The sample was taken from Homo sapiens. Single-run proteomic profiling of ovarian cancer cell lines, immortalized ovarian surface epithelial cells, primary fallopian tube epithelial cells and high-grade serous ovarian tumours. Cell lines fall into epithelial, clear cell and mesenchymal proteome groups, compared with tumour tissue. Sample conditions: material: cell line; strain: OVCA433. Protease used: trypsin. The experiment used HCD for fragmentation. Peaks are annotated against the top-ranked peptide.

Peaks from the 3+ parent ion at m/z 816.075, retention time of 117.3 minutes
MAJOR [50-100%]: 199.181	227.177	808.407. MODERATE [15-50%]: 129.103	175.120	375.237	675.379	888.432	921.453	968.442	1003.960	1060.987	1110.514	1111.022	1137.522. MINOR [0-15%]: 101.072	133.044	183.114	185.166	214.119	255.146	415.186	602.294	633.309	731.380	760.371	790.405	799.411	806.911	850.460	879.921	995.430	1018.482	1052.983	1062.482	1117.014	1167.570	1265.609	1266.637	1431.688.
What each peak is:
  175.12 y1 +R
  375.24 y3 +SI
  675.38 y6 +GKD
  790.41 y7 +D
  921.45 y8 +M
  1137.52 y10 +TD
  1265.61 y11 +K
  633.31 y11++
  731.38 y13++ +PV
  808.41 y15++ +PG
  888.43 y16++ +C(+57.02)
  968.44 y17++ +C(+57.02)
  1003.96 y18++ +A
  1060.99 y19++ +N
  1110.51 y20++ +V
  227.18 b2 +IL
  1018.48 y9-H2O
  799.41 y15-H2O++
  879.92 y16-NH3++
  995.43 y18-NH3++
  199.18 a2
  214.12 internal VN
  133.04 imm(C(cam))
  1111.02 y20++ M+1
Candidate: ILVNAC(+57.02)C(+57.02)PGPVKTDMDGKDSIR - high
Mods: carbamidomethylation on C6 and carbamidomethylation on C7
Elemental formula: C101H172N30O34S3
Protein match: Carbonyl reductase [NADPH] 3 (CBR3, O75828)
Taxon: Homo sapiens
Order not shown by the fragments: P8-G9, P10-V11, T13-D14, G17-D19, S20-I21